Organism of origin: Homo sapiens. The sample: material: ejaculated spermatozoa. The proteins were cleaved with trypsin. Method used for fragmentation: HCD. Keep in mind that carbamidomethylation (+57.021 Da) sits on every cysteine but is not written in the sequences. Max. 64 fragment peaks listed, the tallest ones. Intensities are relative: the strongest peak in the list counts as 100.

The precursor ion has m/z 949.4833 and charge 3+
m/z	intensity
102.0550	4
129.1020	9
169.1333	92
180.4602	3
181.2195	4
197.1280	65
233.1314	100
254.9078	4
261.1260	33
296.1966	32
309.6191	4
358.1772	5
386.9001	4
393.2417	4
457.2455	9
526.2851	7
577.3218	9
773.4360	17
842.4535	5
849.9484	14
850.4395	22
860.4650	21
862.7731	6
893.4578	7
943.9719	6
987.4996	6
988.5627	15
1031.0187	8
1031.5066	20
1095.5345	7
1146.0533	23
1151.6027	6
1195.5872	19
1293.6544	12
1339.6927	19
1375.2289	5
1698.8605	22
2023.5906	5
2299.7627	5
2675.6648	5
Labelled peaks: 102.0550 is Imm-E | 129.1020 is y1-H2O | 197.1280 is b2-CH4SO | 233.1314 is a2 | 261.1260 is b2 | 296.1966 is PVV internal | 358.1772 is b3 | 457.2455 is b4 | 526.2851 is PVVTE internal | 577.3218 is y5 | 773.4360 is y7 | 842.4535 is y8-H2O | 849.9484 is y15++ | 860.4650 is y8 | 862.7731 is y24+++ | 893.4578 is y16++ | 943.9719 is y17++ | 987.4996 is y18++ | 988.5627 is y9 | 1031.0187 is y19++ | 1095.5345 is y20++ | 1146.0533 is y21++ | 1195.5872 is y22++ | 1293.6544 is y24++ | 1339.6927 is y12 | 1698.8605 is y15
Suggested sequence: M[+15.9949]LPVVTESSTSPYVTSYKSPVTTLDK
Estimated probability: 99%
Mods: oxidation on M1
Chemical formula: C126H204N28O44S
Precursor mass error: -0.9 ppm
Cleavages seen: 15 of 25
Protein's organism: Homo sapiens
Measured neutral mass: 2845.428 Da